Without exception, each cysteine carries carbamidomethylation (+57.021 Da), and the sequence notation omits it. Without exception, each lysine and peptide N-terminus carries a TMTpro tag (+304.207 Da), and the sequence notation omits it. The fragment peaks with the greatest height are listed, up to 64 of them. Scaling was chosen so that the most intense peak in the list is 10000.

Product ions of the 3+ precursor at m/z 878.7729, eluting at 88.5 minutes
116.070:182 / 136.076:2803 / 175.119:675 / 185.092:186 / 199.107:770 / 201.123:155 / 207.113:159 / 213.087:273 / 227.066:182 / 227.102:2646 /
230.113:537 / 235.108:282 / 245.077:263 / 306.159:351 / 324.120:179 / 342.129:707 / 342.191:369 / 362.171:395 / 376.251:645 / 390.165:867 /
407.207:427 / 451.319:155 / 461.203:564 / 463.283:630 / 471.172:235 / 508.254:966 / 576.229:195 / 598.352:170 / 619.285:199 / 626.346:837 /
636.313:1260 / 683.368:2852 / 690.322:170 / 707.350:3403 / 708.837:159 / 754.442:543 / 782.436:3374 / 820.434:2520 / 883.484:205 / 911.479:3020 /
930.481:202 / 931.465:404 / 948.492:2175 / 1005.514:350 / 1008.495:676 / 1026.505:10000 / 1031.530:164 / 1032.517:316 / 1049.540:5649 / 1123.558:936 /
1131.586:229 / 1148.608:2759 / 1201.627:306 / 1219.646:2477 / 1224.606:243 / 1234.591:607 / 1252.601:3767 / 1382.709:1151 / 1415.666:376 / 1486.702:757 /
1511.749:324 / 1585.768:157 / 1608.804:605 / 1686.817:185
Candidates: {"ASYGVEDPEYAVTQLAQTTMR": "confident"}
PTMs: only the fixed ones
Calculated monoisotopic mass: 2633.2968 Da
Mass error: +0.0 ppm
Matched intensity: 97%
Backbone bonds with an ion: 20 of 20
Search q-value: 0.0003
Protein's organism: Rattus norvegicus
Ion assignments: 136.076 [Y immonium], 175.119 [y1], 185.092 [internal DP-CO], 199.107 [internal PE-CO], 201.123 [internal VT], 207.113 [internal YA-CO], 213.087 [internal DP], 227.066 [internal ED-H2O], 227.102 [internal PE], 230.113 [internal TQ], 235.108 [internal YA], 245.077 [internal ED], 306.159 [y2], 324.120 [internal EDP-H2O], 342.129 [internal EDP], 376.251 [b1], 390.165 [internal PEY], 407.207 [y3], 461.203 [internal PEYA], 463.283 [b2], 471.172 [internal EDPE], 508.254 [y4], 598.352 [a3], 619.285 [y5-NH3], 626.346 [b3], 636.313 [y5], 683.368 [b4], 690.322 [y6-NH3], 707.350 [y6], 754.442 [a5], 782.436 [b5], 820.434 [y7], 883.484 [a6], 911.479 [b6], 930.481 [y8-H2O], 931.465 [y8-NH3], 948.492 [y8], 1008.495 [b7-H2O], 1026.505 [b7], 1031.530 [y9-H2O], 1032.517 [y9-NH3], 1049.540 [y9], 1123.558 [b8], 1131.586 [y10-NH3], 1148.608 [y10], 1201.627 [y11-H2O], 1219.646 [y11], 1224.606 [a9], 1234.591 [b9-H2O], 1252.601 [b9], 1382.709 [y12], 1415.666 [b10], 1486.702 [b11], 1511.749 [y13], 1585.768 [b12], 1608.804 [y14], 1686.817 [b13]

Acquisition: The sample material stems from Rattus norvegicus. Recorded for this sample: material: hippocampus; time: young adult (8 weeks old at start); tmt mix: ethanol gavage and water gavage rats; fraction: 20. The proteins had been digested by trypsin. The mass spectrometer was Q Exactive HF.